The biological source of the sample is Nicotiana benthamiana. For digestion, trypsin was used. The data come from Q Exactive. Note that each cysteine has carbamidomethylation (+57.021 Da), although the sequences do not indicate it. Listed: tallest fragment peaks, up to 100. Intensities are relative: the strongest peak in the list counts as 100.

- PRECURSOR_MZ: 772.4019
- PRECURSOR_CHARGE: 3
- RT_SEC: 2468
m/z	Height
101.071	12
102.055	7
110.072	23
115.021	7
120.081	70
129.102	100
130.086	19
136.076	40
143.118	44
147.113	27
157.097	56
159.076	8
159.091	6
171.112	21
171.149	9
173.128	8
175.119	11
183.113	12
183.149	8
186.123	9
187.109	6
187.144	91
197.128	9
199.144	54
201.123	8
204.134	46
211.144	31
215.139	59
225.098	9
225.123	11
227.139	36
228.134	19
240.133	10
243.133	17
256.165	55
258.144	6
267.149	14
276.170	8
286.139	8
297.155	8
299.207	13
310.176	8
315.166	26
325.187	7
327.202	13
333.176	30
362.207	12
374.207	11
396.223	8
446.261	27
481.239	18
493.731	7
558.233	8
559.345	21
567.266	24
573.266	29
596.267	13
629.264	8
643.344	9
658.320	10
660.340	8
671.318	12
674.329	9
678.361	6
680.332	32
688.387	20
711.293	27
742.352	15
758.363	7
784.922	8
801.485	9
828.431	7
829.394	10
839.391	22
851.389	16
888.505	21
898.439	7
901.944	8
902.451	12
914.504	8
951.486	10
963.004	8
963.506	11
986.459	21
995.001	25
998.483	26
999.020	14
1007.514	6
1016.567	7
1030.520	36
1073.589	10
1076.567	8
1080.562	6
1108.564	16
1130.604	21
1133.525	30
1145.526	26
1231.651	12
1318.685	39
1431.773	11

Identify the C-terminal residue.
K, that is, lysine.

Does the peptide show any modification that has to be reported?
Yes, it carries oxidation on M7.

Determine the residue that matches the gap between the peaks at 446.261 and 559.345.
The spacing comes out at 113.084. That corresponds to leucine or isoleucine (L/I), residue mass 113.084.

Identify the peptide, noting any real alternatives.
VGVASVM[Oxidation]SHISTGGGASLELLEGK
P(correct): 0.99

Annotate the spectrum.
102.055 = imm. E; 110.072 = imm. H; 129.102 = a_2; 130.086 = y_1-17; 147.113 = y_1; 157.097 = b_2; 186.123 = y_2-18; 187.109 = y_2-17; 204.134 = y_2; 228.134 = internal-GVA; 240.133 = internal-VAS-18; 256.165 = b_3; 258.144 = internal-VAS; 299.207 = a_4; 315.166 = y_3-18; 327.202 = b_4; 333.176 = y_3; 396.223 = b_5-18; 446.261 = y_4; 559.345 = y_5; 660.340 = b_7; 688.387 = y_6; 784.922 = y_16^2+; 828.431 = y_17^2+; 888.505 = y_8; 901.944 = y_18^2+; 902.451 = y_18^2+ isotope; 951.486 = y_19^2+; 963.004 = y_20-64^2+; 963.506 = y_20-64^2+ isotope; 995.001 = y_20^2+; 1016.567 = y_10; 1030.520 = y_21^2+; 1073.589 = y_11; 1076.567 = y_23-64^2+; 1108.564 = y_23^2+; 1130.604 = y_12; 1231.651 = y_13; 1318.685 = y_14; 1431.773 = y_15

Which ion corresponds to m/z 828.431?
At m/z 828.431 the ion is y_17^2+, which denotes the last 17 residues (SHISTGGGASLELLEGK), charge 2+.

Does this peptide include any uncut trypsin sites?
Missed sites: 0.